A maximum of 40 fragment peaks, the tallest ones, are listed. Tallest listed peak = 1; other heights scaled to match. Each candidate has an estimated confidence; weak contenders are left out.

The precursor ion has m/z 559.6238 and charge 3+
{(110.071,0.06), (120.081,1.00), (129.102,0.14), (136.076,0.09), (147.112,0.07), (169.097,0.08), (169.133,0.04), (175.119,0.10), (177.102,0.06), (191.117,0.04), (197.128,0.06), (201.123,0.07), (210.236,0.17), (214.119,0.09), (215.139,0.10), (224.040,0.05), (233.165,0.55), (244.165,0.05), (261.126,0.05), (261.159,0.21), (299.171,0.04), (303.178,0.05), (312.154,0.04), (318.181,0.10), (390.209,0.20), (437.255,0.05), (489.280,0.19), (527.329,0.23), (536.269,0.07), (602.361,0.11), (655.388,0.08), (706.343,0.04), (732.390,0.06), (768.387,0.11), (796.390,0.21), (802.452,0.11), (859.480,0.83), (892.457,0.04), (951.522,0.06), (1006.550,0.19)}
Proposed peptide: SGNIDPALIPYIM[+15.9949]EK [very likely]
Calculated mass: 1675.8491 Da
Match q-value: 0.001
Organism: Bacillus subtilis
Observed mass: 1675.850 Da
Explained peaks:
- 129.102: y1-H2O
- 136.076: imm Y
- 147.112: y1
- 536.269: y4
- 732.390: y6-CH4SO
- 768.387: b8
- 796.390: y6
- 892.457: y7-NH3

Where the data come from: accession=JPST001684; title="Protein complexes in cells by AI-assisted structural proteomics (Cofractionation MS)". The sample under study is from Bacillus subtilis subsp. subtilis str. 168. Recorded for this sample: strain: 168. The peptides result from digestion with trypsin. The measurements were made on Q Exactive.